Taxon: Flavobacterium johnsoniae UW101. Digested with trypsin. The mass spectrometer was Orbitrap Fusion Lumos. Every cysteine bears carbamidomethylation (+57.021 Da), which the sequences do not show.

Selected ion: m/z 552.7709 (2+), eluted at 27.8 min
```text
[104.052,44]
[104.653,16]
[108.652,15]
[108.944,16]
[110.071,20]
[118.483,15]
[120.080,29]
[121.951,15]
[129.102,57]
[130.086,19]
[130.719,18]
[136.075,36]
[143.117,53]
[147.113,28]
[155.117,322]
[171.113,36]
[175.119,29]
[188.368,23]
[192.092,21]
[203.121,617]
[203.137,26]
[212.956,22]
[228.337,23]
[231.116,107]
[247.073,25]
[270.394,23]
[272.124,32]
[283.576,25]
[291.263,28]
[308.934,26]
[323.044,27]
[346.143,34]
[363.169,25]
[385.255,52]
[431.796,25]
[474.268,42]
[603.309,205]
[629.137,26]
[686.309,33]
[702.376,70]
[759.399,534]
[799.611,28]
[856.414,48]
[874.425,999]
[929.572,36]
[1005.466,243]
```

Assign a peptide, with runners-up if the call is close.
VMDGVEREGL (high, 99%)

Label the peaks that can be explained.
mz,ion
474.268,y4
603.309,y5
702.376,y6
759.399,y7
874.425,y8
1005.466,y9
231.116,b2
346.143,b3
171.113,y2-H2O
856.414,y8-H2O
203.121,a2
247.073,MD internal
272.124,DGV internal
104.052,imm. M

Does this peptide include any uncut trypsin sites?
Missed after R7; count 1.